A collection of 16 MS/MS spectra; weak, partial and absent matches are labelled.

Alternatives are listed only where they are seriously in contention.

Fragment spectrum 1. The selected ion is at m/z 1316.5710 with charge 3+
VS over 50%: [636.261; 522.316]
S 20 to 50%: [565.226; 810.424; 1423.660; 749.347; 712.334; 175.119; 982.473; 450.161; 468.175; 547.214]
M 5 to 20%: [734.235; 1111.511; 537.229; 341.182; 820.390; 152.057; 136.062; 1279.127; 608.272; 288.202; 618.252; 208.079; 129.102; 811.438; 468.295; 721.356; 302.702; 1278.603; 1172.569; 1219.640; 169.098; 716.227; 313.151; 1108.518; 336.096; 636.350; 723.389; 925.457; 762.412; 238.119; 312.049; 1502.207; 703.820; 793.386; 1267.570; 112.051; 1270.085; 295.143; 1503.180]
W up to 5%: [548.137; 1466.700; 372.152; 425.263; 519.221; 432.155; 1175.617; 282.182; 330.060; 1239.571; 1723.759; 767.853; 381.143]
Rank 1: [-17.0265]-QGTES[+79.9663]PALATSSTPDKPAS[+79.9663]LAAGNEPSQEGDSSNPHIR
Conf.: 80%
Close rivals: [-17.0265]-QGT[+79.9663]ESPALATSSTPDKPAS[+79.9663]LAAGNEPSQEGDSSNPHIR [15%]
Same sequence; the site is what is uncertain.
Ions assigned (top candidate):
y1	175.12
y2	288.20
y3	425.26
y4	522.32
y5	636.35
y6	723.39
y7	810.42
y8	925.46
y9	982.47
y10	1111.51
y11	1239.57
y13	1423.66
y13++	712.33
y16	1723.76
b7	734.24
y7-NH3	793.39
y13-NH3++	703.82
y14-H2O++	767.85
y22-H3PO4++	1108.52
y23-H3PO4++	1172.57
y24-H2O++	1270.09
y25-H3PO4++	1278.60
y29-H3PO4++	1466.70
y30-H3PO4++	1502.21
b4-H2O	381.14
b5-H3PO4	468.18
b5-H2O	548.14
b6-H3PO4	565.23
b7-H3PO4	636.26
b7-H2O	716.23
b8-H3PO4	749.35
b9-H3PO4	820.39
internal-PA	169.10
internal-PAL	282.18
internal-PSQ	313.15
internal-S[+79.9663]PA	336.10
internal-PDK	341.18
internal-AGNE	372.15

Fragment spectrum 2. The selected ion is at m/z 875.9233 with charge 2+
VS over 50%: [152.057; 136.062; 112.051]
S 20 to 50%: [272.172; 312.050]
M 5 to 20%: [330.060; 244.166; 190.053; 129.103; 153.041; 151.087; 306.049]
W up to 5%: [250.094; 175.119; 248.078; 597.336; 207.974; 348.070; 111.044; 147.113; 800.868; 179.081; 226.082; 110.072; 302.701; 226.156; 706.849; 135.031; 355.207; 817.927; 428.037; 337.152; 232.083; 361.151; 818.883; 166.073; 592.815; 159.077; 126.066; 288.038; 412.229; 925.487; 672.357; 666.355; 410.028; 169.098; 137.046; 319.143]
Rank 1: KSALGTSASPSS[+79.9663]PAGQPK
Conf.: 35%
Close rivals: KSALGTSAS[+79.9663]PSSPAGQPK [10%]; KSALGTSASPS[+79.9663]SPAGQPK [5%]
Same sequence; the site is what is uncertain.
Ions assigned (top candidate):
y1	147.11
y2	244.17
y6	597.34
y1-H2O	129.10
y2-H2O	226.16
y7-H3PO4	666.36

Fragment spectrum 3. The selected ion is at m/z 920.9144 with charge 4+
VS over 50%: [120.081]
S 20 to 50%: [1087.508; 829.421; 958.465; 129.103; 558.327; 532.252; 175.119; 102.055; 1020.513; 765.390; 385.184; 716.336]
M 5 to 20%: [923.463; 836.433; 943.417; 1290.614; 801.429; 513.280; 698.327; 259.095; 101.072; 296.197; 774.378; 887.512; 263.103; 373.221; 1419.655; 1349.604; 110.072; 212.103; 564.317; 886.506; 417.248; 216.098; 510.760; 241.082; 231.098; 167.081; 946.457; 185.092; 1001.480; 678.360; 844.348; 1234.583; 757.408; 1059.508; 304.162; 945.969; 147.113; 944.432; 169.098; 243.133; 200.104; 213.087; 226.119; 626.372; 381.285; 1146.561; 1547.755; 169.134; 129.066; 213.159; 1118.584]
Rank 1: [+42.0106]-ADRFPSLEEFDSGAQTEIKEGSGS[+79.9663]PSASNFLER
Conf.: 95%
Ions assigned:
y1	175.12
y2	304.16
y3	417.25
y4	564.32
y5	678.36
y6	765.39
y7	836.43
y8	923.46
y9	1020.51
y9++	510.76
y17++	944.43
b3	385.18
b4	532.25
b6	716.34
b7	829.42
b8	958.47
b9	1087.51
b10	1234.58
b11	1349.60
y11-H3PO4	1146.56
y13-H3PO4	1290.61
y14-H3PO4	1419.66
y15-H3PO4	1547.76
y15-H3PO4++	774.38
y18-H3PO4++	945.97
b6-H2O	698.33
a7	801.43
a9	1059.51
internal-GA	129.07
internal-PS-H2O	167.08
internal-PS	185.09
internal-AQ	200.10
internal-TE-H2O	213.09
internal-SGA	216.10
internal-TE	231.10
internal-EE-H2O	241.08
internal-LE	243.13
internal-EE	259.10
internal-FD	263.10
immonium Q	101.07
immonium E	102.06
immonium F	120.08

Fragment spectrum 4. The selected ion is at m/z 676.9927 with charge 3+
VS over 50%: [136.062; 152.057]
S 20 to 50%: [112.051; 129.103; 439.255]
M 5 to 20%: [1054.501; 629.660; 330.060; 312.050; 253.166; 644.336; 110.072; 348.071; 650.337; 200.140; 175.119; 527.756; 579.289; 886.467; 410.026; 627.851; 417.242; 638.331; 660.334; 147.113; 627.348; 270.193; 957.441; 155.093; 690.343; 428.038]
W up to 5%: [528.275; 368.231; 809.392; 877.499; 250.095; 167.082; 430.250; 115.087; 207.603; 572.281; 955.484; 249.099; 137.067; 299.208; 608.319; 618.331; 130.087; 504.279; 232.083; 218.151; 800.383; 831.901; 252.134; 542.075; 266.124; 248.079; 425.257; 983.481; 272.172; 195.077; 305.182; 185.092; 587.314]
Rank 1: LRPSRPTS[+79.9663]PPNSSPNGER
Conf.: 60%
Close rivals: LRPS[+79.9663]RPTSPPNSSPNGER [25%]
Same sequence; the site is what is uncertain.
Ions assigned (top candidate):
y1	175.12
y5	572.28
y9	957.44
y10	1054.50
y10++	527.76
b2	270.19
b2-NH3	253.17
b8-H3PO4	877.50
b8-H3PO4++	439.26
precursor-H3PO4+++	644.34

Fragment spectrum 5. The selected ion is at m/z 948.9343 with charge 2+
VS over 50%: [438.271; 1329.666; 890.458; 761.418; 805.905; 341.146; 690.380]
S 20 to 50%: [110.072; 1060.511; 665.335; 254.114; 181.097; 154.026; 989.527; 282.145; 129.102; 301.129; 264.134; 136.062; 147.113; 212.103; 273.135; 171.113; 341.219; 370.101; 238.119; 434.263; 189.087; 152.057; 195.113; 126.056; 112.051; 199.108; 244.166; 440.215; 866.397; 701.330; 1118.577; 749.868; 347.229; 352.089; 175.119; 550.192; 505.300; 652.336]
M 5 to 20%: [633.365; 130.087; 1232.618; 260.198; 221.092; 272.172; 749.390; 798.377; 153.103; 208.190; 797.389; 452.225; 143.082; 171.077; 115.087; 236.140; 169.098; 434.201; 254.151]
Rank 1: STT[+79.9663]PTPNEVEAGGAASSLK
Conf.: 95%
Ions assigned:
y1	147.11
y2	260.20
y3	347.23
y4	434.26
y5	505.30
y7	633.37
y8	690.38
y9	761.42
y10	890.46
y11	989.53
y12	1118.58
y13	1232.62
y14	1329.67
y14++	665.34
b2	189.09
b3	370.10
y1-H2O	129.10
y1-NH3	130.09
y17-H3PO4++	805.91
b2-H2O	171.08
b3-H2O	352.09
b5-H2O	550.19
internal-PNE	341.15
internal-PNEV	440.22

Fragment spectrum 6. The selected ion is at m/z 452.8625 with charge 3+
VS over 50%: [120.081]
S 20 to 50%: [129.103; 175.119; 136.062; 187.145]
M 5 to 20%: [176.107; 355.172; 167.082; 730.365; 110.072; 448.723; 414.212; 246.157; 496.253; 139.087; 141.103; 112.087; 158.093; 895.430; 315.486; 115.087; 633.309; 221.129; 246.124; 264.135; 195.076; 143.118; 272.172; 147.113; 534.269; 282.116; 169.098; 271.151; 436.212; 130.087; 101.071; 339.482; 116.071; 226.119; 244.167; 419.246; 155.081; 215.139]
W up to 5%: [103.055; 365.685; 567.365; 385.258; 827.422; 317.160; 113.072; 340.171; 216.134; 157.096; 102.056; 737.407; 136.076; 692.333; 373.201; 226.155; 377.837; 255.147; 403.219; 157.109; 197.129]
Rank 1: FTNS[+79.9663]PPHSFSR
Conf.: 95%
Ions assigned:
y1	175.12
y4	496.25
y5	633.31
y5++	317.16
y6	730.37
y6++	365.69
y7	827.42
y7++	414.21
y1-H2O	157.11
y1-NH3	158.09
y8-H3PO4++	448.72
a2	221.13
immonium H	110.07
immonium R-NH3	112.09
immonium F	120.08

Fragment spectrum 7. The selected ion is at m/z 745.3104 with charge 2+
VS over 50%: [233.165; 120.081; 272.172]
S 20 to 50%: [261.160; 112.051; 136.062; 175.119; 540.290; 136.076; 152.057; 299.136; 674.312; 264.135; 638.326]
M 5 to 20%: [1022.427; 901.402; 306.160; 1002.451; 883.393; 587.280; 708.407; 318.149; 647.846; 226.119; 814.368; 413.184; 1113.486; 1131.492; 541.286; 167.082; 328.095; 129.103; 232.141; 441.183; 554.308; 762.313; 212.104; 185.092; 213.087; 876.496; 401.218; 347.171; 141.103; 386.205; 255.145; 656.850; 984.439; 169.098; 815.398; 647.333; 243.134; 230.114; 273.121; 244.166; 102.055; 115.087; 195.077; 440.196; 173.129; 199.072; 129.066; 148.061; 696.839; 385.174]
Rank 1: FLETSS[+79.9663]ASGEEPR
Conf.: 90%
Close rivals: FLETS[+79.9663]SASGEEPR [5%]
Same sequence; the site is what is uncertain.
Ions assigned (top candidate):
y1	175.12
y2	272.17
y3	401.22
y5	587.28
y6	674.31
b2	261.16
y2-NH3	255.15
y8-H3PO4	814.37
y9-H3PO4	901.40
y10-H3PO4	1002.45
y11-H3PO4	1131.49
a2	233.17
immonium E	102.06
immonium F	120.08

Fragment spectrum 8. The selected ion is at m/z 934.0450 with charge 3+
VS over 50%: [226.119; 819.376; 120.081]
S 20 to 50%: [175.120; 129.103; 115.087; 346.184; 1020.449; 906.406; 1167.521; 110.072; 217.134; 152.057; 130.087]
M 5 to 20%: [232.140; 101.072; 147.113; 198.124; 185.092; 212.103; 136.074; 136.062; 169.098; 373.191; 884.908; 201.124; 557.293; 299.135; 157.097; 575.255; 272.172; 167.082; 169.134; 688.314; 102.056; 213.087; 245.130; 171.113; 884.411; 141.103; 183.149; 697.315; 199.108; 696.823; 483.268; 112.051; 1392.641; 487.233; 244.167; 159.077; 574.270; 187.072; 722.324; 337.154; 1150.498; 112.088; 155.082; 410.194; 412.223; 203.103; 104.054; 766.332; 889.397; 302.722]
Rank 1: TTS[+79.9663]SGS[+79.9663]FHAGAPFPQFNSPFNDNGR
Conf.: 25%
Close rivals: TTSS[+79.9663]GS[+79.9663]FHAGAPFPQFNSPFNDNGR [25%]; TTS[+79.9663]S[+79.9663]GSFHAGAPFPQFNSPFNDNGR [20%]
Same sequence; the site is what is uncertain.
Ions assigned (top candidate):
y1	175.12
y2	232.14
y3	346.18
y5	575.26
y6	722.32
y7	819.38
y7++	410.19
y8	906.41
y9	1020.45
y10	1167.52
y12	1392.64
y12++	696.82
b2	203.10
y8-NH3	889.40
y10-NH3	1150.50
y12-NH3++	688.31
b2-H2O	185.09
internal-GAP	226.12
internal-NSP	299.14
internal-FPQ	373.19
internal-PQFN	487.23
immonium Q	101.07
immonium H	110.07
immonium R-NH3	112.09
immonium F	120.08

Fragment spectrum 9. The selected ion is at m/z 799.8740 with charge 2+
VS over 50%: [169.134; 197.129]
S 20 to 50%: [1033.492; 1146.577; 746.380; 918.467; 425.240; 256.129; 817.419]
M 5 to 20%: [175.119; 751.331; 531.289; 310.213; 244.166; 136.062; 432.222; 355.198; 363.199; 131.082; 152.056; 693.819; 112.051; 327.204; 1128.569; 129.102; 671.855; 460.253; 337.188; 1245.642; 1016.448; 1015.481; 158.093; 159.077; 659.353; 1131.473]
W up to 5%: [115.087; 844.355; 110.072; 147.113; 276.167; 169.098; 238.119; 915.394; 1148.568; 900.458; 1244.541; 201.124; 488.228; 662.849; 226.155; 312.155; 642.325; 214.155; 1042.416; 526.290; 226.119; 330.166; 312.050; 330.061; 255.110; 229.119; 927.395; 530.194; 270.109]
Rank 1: SAPVLDTASQVS[+79.9663]STR
Conf.: 95%
Ions assigned:
y1	175.12
y2	276.17
y3	363.20
y4	530.19
y7	844.36
y8	915.39
y9	1016.45
y10	1131.47
y11	1244.54
b2	159.08
b3	256.13
b4	355.20
y1-NH3	158.09
y4-H3PO4	432.22
y5-H3PO4	531.29
y6-H3PO4	659.35
y7-H3PO4	746.38
y8-H3PO4	817.42
y9-H3PO4	918.47
y10-H3PO4	1033.49
y11-H3PO4	1146.58
y12-H3PO4	1245.64
y13-H3PO4++	671.86
b3-H2O	238.12
b4-H2O	337.19
a2	131.08
a4	327.20
internal-AP	169.10
internal-PV-CO	169.13
internal-PV	197.13
internal-LD-CO	201.12
internal-LD	229.12
internal-PVL	310.21
internal-LDT-H2O	312.16
internal-LDT	330.17
internal-PVLD	425.24
internal-PVLDT	526.29

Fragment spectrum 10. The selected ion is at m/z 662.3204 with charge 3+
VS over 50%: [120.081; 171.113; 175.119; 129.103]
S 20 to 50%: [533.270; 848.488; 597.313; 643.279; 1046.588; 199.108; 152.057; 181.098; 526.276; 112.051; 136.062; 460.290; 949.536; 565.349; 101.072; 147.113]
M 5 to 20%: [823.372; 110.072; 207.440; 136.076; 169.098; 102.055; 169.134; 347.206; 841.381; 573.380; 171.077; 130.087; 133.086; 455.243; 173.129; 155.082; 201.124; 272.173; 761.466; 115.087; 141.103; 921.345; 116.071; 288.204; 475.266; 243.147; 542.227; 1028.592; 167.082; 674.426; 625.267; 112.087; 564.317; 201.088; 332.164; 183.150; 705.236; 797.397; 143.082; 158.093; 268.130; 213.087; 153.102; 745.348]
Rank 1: NRSDST[+79.9663]PTPTSSTLLATR
Conf.: 35%
Close rivals: NRSDS[+79.9663]TPTPTSSTLLATR [35%]; NRS[+79.9663]DSTPTPTSSTLLATR [20%]
Same sequence; the site is what is uncertain.
Ions assigned (top candidate):
y1	175.12
y3	347.21
y4	460.29
y5	573.38
y6	674.43
y7	761.47
y8	848.49
y9	949.54
y9++	475.27
y10	1046.59
y1-NH3	158.09
y10-H2O	1028.59
b5-H2O	542.23
b6-H3PO4	643.28
b8-H3PO4	841.38
b8-H2O	921.35
immonium R-NH3	112.09

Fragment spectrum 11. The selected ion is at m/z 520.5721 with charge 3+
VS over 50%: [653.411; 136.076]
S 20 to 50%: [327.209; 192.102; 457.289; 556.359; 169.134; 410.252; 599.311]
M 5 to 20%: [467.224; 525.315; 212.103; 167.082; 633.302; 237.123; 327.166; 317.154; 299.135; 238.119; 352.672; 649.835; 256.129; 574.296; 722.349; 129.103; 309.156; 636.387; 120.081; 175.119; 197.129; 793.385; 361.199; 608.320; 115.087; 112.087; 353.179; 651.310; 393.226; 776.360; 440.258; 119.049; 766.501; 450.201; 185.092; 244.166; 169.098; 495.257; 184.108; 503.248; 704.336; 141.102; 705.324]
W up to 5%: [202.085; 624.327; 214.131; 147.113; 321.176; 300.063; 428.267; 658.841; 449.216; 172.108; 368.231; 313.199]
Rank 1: YTGFRPPS[+79.9663]PTNSR
Conf.: 80%
Ions assigned:
y1	175.12
y5	574.30
b6	722.35
y11-H3PO4++	599.31
y12-H3PO4++	649.84
b6-NH3	705.32
a2	237.12
immonium R-NH3	112.09
immonium F	120.08
immonium Y	136.08

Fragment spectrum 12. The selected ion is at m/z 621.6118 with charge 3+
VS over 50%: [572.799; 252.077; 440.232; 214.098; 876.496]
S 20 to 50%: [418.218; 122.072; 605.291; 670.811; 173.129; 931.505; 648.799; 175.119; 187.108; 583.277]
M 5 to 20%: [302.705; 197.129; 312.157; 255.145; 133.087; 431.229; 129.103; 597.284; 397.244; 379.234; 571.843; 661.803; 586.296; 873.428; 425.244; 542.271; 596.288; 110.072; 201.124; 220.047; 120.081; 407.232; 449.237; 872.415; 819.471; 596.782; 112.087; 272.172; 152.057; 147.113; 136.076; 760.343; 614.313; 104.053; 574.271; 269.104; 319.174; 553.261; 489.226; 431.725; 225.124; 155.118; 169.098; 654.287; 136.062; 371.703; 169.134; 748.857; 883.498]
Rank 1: [-17.0265]-QLSLMSQDHRPTS[+79.9663]SGR
Conf.: 65%
Close rivals: [-17.0265]-QLSLMSQDHRPT[+79.9663]SSGR [25%]
Same sequence; the site is what is uncertain.
Ions assigned (top candidate):
y1	175.12
y3	319.17
y8++	489.23
y11++	654.29
b2	225.12
b3	312.16
b4	425.24
y6-H3PO4	586.30
y7-H3PO4++	371.70
y8-H3PO4++	440.23
y11-H3PO4++	605.29
y12-H3PO4++	670.81
b4-H2O	407.23
a2	197.13
a4	397.24
immonium M	104.05
immonium H	110.07
immonium R-NH3	112.09

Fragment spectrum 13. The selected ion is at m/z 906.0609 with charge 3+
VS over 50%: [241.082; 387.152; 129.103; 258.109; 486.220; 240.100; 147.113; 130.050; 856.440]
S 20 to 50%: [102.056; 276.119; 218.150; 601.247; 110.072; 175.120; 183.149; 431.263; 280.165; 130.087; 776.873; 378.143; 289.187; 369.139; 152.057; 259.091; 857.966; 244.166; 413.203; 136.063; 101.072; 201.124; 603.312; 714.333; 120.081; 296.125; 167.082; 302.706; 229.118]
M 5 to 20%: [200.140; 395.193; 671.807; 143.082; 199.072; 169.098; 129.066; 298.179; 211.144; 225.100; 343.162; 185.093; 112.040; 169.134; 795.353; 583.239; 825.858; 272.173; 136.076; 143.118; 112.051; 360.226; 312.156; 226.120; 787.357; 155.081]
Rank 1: SEQVDLTTIPIS[+79.9663]PEGGNT[+79.9663]NGDAAAAK
Conf.: 10%
Close rivals: S[+79.9663]EQVDLTTIPIS[+79.9663]PEGGNTNGDAAAAK [10%]; SEQVDLTT[+79.9663]IPIS[+79.9663]PEGGNTNGDAAAAK [5%]; SEQVDLT[+79.9663]TIPIS[+79.9663]PEGGNTNGDAAAAK [5%]
Same sequence; the site is what is uncertain.
Ions assigned (top candidate):
y1	147.11
y2	218.15
y3	289.19
y4	360.23
y5	431.26
y7	603.31
y1-H2O	129.10
y1-NH3	130.09
y2-H2O	200.14
y2-NH3	201.12
b2-H2O	199.07
immonium Q	101.07
immonium E	102.06

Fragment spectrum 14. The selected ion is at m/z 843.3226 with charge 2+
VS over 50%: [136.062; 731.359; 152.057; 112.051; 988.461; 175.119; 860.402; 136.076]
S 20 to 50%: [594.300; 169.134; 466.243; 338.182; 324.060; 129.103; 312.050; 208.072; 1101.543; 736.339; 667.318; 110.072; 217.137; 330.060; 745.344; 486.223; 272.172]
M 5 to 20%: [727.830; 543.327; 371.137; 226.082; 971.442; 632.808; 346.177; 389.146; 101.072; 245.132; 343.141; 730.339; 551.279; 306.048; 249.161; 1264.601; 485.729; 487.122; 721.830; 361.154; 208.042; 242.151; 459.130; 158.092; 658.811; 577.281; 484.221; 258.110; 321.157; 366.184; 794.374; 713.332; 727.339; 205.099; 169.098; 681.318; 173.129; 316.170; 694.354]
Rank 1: SS[+79.9663]S[+79.9663]YLQEHQQYR
Conf.: 55%
Close rivals: S[+79.9663]SS[+79.9663]YLQEHQQYR [45%]
Same sequence; the site is what is uncertain.
Ions assigned (top candidate):
y1	175.12
y2	338.18
y3	466.24
y4	594.30
y5	731.36
y6	860.40
y7	988.46
y8	1101.54
y8++	551.28
y9	1264.60
y9++	632.81
y1-NH3	158.09
y2-NH3	321.16
y7-NH3	971.44
y7-H2O++	485.73
y7-NH3++	486.22
y10-H3PO4++	667.32
b3-H3PO4	324.06
b4-H3PO4	487.12
internal-LQ	242.15
internal-QE	258.11
immonium Q	101.07
immonium H	110.07
immonium Y	136.08

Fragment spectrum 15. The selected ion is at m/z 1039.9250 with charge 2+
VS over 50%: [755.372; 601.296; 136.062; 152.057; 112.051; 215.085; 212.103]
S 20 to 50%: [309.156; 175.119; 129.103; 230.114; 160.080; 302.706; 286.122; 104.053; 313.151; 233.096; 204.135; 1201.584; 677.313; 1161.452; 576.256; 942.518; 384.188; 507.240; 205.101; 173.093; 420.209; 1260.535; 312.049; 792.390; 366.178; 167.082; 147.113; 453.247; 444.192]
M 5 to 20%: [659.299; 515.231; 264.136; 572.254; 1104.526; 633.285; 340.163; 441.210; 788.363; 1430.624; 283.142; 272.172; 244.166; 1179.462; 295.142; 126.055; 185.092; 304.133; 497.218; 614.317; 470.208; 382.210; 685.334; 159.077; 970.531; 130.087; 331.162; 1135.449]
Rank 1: MTAGTAGLVDEEETS[+79.9663]SSEGK
Conf.: 65%
Close rivals: MTAGTAGLVDEEET[+79.9663]SSSEGK [15%]; MTAGTAGLVDEEETSS[+79.9663]SEGK [5%]
Same sequence; the site is what is uncertain.
Ions assigned (top candidate):
y1	147.11
y2	204.14
y4	420.21
y5	507.24
b2	233.10
b3	304.13
y1-H2O	129.10
y1-NH3	130.09
y7-H3PO4	677.31
y11-H3PO4	1179.46
b2-H2O	215.09
b3-H2O	286.12
b5-H2O	444.19
b6-H2O	515.23
b7-H2O	572.25
b8-H2O	685.33
a2	205.10
internal-TAG-H2O	212.10
internal-TAG	230.11
internal-TAGT	331.16
immonium M	104.05

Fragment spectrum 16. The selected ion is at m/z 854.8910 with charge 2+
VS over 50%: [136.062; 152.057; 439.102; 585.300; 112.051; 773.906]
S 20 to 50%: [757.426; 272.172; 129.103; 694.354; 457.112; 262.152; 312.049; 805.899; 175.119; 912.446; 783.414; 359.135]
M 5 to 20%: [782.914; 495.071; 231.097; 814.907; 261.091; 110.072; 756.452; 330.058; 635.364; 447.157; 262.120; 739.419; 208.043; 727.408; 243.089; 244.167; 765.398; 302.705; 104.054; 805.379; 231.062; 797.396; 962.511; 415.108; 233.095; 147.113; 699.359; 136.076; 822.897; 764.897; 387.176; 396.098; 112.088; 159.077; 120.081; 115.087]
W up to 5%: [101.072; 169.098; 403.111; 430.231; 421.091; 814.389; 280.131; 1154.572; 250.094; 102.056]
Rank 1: NVM[+15.9949]IRS[+79.9663]PTEPPESR
Conf.: 85%
Ions assigned:
y1	175.12
y2	262.15
y5	585.30
y8	912.45
b6-H3PO4	699.36
precursor-H3PO4++	805.90
immonium E	102.06
immonium M	104.05
immonium R-NH3	112.09

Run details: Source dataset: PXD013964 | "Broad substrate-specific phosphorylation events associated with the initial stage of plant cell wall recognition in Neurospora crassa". The sample material stems from Neurospora crassa. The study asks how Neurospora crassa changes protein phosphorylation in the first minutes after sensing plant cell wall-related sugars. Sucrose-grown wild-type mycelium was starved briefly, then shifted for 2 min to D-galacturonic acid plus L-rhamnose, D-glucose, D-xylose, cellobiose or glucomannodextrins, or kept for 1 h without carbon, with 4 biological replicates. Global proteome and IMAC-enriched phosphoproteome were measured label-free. The digestion used trypsin. The data come from Q Exactive.